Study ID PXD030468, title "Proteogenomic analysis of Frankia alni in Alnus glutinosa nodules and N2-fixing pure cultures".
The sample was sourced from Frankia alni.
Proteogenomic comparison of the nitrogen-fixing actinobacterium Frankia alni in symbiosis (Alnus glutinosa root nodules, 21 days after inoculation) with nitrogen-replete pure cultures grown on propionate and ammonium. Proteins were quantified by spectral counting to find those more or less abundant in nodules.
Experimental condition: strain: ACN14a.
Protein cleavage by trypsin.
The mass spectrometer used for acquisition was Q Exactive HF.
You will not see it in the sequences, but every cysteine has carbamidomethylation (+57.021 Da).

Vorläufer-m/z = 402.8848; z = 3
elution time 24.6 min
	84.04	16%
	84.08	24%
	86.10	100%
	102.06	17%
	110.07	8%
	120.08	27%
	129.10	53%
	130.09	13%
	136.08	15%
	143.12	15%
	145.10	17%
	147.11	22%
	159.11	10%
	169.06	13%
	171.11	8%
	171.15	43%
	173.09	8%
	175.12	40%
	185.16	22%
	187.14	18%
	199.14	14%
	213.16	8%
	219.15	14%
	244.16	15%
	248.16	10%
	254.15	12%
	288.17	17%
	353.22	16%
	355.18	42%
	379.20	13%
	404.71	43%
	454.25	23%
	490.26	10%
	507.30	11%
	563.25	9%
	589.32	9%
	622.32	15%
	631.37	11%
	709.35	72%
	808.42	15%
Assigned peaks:
ion	m/z
y1	147.11
y2	248.16
y3	379.20
y4	507.30
y4++	254.15
y5	622.32
y6	709.35
y6++	355.18
y7	808.42
y7++	404.71
y8++	454.25
y1-H2O	129.10
y1-NH3	130.09
b2-H2O	169.06
a1	102.06
GL-CO internal	143.12
GL internal	171.11
VV-CO internal	171.15
LV-CO internal	185.16
VV internal	199.14
LV internal	213.16
E-H2O immonium	84.04
K-NH3 immonium	84.08
L/I immonium	86.10
Top candidate: EGLVVSDKMTK, probability 0.99
Molecular formula: C51H91N13O18S; Mass error: -0.0 ppm; Backbone bonds with an ion: 8 of 10; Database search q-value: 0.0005; Protein match: Small ribosomal subunit protein uS17 (rpsQ, Q0RRR2); Residues: 31-41; Protein's organism: Frankia alni; Neutral mass: 1205.633 Da; Stretches of unproven order: E1-L3